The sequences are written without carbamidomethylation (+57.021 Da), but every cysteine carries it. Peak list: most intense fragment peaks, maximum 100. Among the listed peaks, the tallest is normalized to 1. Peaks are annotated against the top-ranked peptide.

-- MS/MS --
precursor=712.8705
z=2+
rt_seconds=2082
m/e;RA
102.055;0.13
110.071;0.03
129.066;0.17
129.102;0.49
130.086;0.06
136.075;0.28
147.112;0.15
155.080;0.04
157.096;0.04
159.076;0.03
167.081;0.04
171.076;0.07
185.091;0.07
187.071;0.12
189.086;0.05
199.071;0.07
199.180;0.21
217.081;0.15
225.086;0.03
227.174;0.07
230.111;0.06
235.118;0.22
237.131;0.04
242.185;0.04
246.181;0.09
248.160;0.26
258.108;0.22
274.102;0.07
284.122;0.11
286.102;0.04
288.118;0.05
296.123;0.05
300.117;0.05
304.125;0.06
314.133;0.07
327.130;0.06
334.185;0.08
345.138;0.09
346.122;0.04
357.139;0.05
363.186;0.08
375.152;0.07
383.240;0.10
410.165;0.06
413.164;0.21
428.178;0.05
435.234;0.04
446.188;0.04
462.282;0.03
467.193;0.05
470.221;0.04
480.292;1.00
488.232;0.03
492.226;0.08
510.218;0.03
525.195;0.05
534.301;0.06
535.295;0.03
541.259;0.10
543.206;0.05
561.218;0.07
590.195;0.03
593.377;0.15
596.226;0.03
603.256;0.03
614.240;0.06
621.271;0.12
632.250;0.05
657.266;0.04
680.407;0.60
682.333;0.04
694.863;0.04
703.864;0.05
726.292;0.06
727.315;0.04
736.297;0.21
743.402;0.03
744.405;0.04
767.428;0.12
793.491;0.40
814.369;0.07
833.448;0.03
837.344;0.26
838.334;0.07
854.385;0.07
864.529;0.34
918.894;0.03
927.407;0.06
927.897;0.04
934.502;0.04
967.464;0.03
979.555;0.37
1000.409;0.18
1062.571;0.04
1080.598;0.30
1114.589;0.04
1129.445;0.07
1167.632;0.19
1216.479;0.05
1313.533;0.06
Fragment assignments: 147.112 = y1; 246.181 = y2; 383.240 = y3; 480.292 = y4; 593.377 = y5; 680.407 = y6; 793.491 = y7; 864.529 = y8; 979.555 = y9; 1080.598 = y10; 1167.632 = y11; 129.066 = b2; 258.108 = b3; 345.138 = b4; 446.188 = b5; 561.218 = b6; 632.250 = b7; 129.102 = y1-H2O; 130.086 = y1-NH3; 462.282 = y4-H2O; 327.130 = b4-H2O; 428.178 = b5-H2O; 543.206 = b6-H2O; 614.240 = b7-H2O; 230.111 = a3; 703.864 = prec-H2O(2+); 159.076 = internal-GE-CO; 171.076 = internal-ST-H2O; 187.071 = internal-GE; 189.086 = internal-ST; 199.071 = internal-ES-H2O; 217.081 = internal-ES; 235.118 = internal-PH; 274.102 = internal-GES; 288.118 = internal-TDA; 334.185 = internal-PHV; 375.152 = internal-GEST; 435.234 = internal-SLPH; 102.055 = imm E; 110.071 = imm H
First choice: AGESTDALSLPHVK (secure, 99%)
Mods: none; Molecular formula: C61H101N17O22; Calculated mass: 1423.7307 Da; Neutral mass: 1423.726 Da; Residues whose order the peaks leave open: A1-G2

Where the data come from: Sample conditions: run type: standard. Fragmented by HCD. Sample: chemically synthesised peptides.